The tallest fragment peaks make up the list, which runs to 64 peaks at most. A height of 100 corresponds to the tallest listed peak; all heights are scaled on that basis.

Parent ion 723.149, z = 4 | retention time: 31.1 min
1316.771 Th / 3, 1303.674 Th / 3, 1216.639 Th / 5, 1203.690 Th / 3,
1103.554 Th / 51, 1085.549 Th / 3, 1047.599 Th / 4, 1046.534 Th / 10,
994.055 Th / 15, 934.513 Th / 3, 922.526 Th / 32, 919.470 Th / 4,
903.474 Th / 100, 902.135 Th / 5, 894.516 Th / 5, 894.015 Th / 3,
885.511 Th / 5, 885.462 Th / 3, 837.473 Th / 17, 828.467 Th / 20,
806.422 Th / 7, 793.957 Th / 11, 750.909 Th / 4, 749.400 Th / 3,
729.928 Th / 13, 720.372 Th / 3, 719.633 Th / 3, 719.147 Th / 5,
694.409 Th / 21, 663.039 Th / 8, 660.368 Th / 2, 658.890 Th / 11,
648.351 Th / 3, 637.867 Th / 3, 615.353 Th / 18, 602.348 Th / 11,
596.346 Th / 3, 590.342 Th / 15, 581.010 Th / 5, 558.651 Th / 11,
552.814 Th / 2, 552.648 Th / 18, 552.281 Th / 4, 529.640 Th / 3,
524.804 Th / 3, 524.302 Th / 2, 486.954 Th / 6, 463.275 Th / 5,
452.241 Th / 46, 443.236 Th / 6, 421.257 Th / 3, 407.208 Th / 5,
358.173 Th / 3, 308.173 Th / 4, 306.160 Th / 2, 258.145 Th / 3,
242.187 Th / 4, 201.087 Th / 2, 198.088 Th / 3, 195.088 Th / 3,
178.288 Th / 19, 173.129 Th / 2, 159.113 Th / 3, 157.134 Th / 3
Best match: GHIINKGE[+14.0157]AIGVIAAQSIGE[+14.0157]PGTQLTMR (80%); else GHIINK[+14.0157]GEAIGVIAAQSIGE[+14.0157]PGTQLTMR (10%)
Too few site-determining ions to place the modification firmly.
Protein: DNA-directed RNA polymerase subunit beta' (rpoC, P0A8T8); Protein's organism: Escherichia coli; Observed mass: 2888.567 Da
Labelled peaks, assuming the first:
1316.771 Th / 3 <b(13)>, 1303.674 Th / 3 <y(12)>, 1216.639 Th / 5 <y(11)>, 1203.690 Th / 3 <b(12)>,
1103.554 Th / 51 <y(10)>, 1085.549 Th / 3 <y(10)-H2O>, 1047.599 Th / 4 <b(10)>, 1046.534 Th / 10 <y(9)>,
994.055 Th / 15 <b(20)²⁺>, 934.513 Th / 3 <b(9)>, 922.526 Th / 32 <b(19)²⁺>, 919.470 Th / 4 <?>,
903.474 Th / 100 <y(8)>, 902.135 Th / 5 <?>, 894.516 Th / 5 <b(18)²⁺ isotope>, 894.015 Th / 3 <b(18)²⁺>,
885.511 Th / 5 <?>, 885.462 Th / 3 <y(8)-H2O>, 837.473 Th / 17 <b(17)²⁺>, 828.467 Th / 20 <b(25)³⁺>,
806.422 Th / 7 <y(7)>, 793.957 Th / 11 <b(16)²⁺>, 750.909 Th / 4 <?>, 749.400 Th / 3 <y(6)>,
729.928 Th / 13 <b(15)²⁺>, 720.372 Th / 3 <?>, 719.633 Th / 3 <?>, 719.147 Th / 5 <?>,
694.409 Th / 21 <b(14)²⁺>, 663.039 Th / 8 <b(20)³⁺>, 660.368 Th / 2 <?>, 658.890 Th / 11 <b(13)²⁺>,
648.351 Th / 3 <y(5)>, 637.867 Th / 3 <?>, 615.353 Th / 18 <b(19)³⁺>, 602.348 Th / 11 <b(12)²⁺>,
596.346 Th / 3 <b(18)³⁺>, 590.342 Th / 15 <?>, 581.010 Th / 5 <?>, 558.651 Th / 11 <b(17)³⁺>,
552.814 Th / 2 <b(11)²⁺>, 552.648 Th / 18 <?>, 552.281 Th / 4 <y(10)²⁺>, 529.640 Th / 3 <b(16)³⁺>,
524.804 Th / 3 <b(10)²⁺ isotope>, 524.302 Th / 2 <b(10)²⁺>, 486.954 Th / 6 <b(15)³⁺>, 463.275 Th / 5 <b(14)³⁺>,
452.241 Th / 46 <y(8)²⁺>, 443.236 Th / 6 <y(8)-H2O²⁺>, 421.257 Th / 3 <b(4)>, 407.208 Th / 5 <y(3)>,
358.173 Th / 3 <internal AAQS>, 308.173 Th / 4 <b(3)>, 306.160 Th / 2 <y(2)>, 258.145 Th / 3 <internal SIG>,
242.187 Th / 4 <?>, 201.087 Th / 2 <internal GE[+14.0157]>, 198.088 Th / 3 <?>, 195.088 Th / 3 <b(2)>,
178.288 Th / 19 <?>, 173.129 Th / 2 <?>, 159.113 Th / 3 <?>, 157.134 Th / 3 <?>

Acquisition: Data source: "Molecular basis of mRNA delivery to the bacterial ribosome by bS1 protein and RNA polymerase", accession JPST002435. Sample source (organism): Escherichia coli. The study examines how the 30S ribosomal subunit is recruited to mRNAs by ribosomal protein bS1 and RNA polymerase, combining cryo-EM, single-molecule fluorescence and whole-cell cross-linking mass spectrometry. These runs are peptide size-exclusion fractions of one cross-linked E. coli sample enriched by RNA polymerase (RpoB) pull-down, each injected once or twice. Recorded for this sample: fraction: peptide SEC fraction 6. Protease for the digest: trypsin. These are HCD spectra acquired on Orbitrap Fusion Lumos.